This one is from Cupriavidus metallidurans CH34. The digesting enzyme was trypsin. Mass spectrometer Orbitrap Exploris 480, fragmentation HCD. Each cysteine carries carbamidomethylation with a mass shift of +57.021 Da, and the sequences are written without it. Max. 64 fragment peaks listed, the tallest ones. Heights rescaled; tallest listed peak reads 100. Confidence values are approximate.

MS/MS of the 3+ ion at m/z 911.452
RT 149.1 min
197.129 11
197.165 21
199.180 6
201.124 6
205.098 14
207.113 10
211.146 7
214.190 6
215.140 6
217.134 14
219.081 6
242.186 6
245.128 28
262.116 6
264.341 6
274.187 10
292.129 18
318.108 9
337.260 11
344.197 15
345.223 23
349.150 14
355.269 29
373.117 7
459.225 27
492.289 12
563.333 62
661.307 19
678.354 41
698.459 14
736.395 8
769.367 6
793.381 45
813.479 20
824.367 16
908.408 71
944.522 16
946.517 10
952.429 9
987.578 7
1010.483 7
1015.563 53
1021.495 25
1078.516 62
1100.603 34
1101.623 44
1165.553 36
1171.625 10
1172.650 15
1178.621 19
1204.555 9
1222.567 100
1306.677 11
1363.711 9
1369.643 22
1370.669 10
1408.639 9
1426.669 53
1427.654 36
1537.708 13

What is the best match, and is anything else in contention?
1. KLLPFVDMAYQGFGSGLDDDAFAVR - confident

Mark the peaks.
205.098 internal GF
211.146 internal LP
214.190 a2
217.134 internal PF-28
242.186 b2
245.128 internal PF
262.116 internal GFG
274.187 y2
292.129 internal YQ
337.260 b3-18
344.197 internal PFV
345.223 y3
349.150 internal YQG
355.269 b3
459.225 internal PFVD
492.289 y4
563.333 y5
678.354 y6
698.459 b6
793.381 y7
813.479 b7
908.408 y8
944.522 b8
1015.563 b9
1021.495 y9
1078.516 y10
1165.553 y11
1178.621 b10
1204.555 y12-18
1222.567 y12
1306.677 b11
1363.711 b12
1369.643 y13
1408.639 y14-18
1426.669 y14
1537.708 y15-17

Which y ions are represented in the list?
y2, y3, y4, y5, y6, y7, y8, y9, y10, y11, y12, y13 and y14.

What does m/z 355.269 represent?
The ion b3 accounts for m/z 355.269: the first 3 residues (KLL), charge 1+.